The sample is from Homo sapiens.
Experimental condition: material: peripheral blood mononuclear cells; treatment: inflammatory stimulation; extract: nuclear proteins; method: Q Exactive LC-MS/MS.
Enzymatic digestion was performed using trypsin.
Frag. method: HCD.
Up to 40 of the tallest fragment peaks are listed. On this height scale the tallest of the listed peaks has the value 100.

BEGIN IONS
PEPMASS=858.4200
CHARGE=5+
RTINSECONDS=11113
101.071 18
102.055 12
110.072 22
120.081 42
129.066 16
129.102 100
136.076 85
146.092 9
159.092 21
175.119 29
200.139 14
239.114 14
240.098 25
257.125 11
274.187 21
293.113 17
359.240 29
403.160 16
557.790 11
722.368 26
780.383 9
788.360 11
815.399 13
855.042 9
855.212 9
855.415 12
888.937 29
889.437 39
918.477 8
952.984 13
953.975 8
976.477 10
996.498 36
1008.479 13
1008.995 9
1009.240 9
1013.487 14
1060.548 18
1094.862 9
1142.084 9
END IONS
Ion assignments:
101.071  a1+
102.055  imm E
120.081  imm F
136.076  imm Y
159.092  imm W
175.119  y1+
200.139  AK internal
239.114  b2-H2O+
240.098  b2-NH3+
257.125  b2+
293.113  YE internal
359.240  y3+
403.160  b3-NH3+
557.790  y10++
722.368  y13++
788.360  b7-H2O+
815.399  y15++
888.937  y16++
889.437  y16++ 13C
952.984  y17++
976.477  y25+++
996.498  y18++
1060.548  y19++
1094.862  y28+++
1142.084  y20++
Sequence: QQYESVAAKNLQEAEEWYKSKFADLSEAANRNNDALR at M+1
Reliability: 80%
Could also be: QQYESVAAKN(+0.98)LQEAEEWYKSKFADLSEAANRNNDALR [5%]; something unlisted [15%]
Protein match: Vimentin (VIM, P08670); Organism: Homo sapiens; Observed mass: 4287.064 Da (M+1 peak)